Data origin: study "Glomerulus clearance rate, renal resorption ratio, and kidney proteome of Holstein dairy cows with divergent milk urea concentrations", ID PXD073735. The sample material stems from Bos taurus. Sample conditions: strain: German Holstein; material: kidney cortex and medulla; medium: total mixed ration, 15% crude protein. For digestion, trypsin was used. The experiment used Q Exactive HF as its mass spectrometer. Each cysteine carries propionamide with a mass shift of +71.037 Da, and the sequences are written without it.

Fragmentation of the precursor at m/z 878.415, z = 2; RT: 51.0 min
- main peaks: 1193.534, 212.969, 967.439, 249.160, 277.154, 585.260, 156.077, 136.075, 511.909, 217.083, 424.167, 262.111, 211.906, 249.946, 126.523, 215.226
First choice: YLGTQPEPDAVGLDSGH
Posterior probability: 90%
Not ruled out: -
Mods: none; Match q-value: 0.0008; Observed mass: 1754.815 Da; Specificity: one end was not made by the enzyme; Residues the ladder does not order: Y1-L2, G3-Q5, P6-E7, P8-V11, G12-G16
Fragment assignments:
* 156.077 = y1
* 585.260 = y6
* 967.439 = y10
* 1193.534 = y12
* 277.154 = b2
* 249.160 = a2
* 136.075 = Imm-Y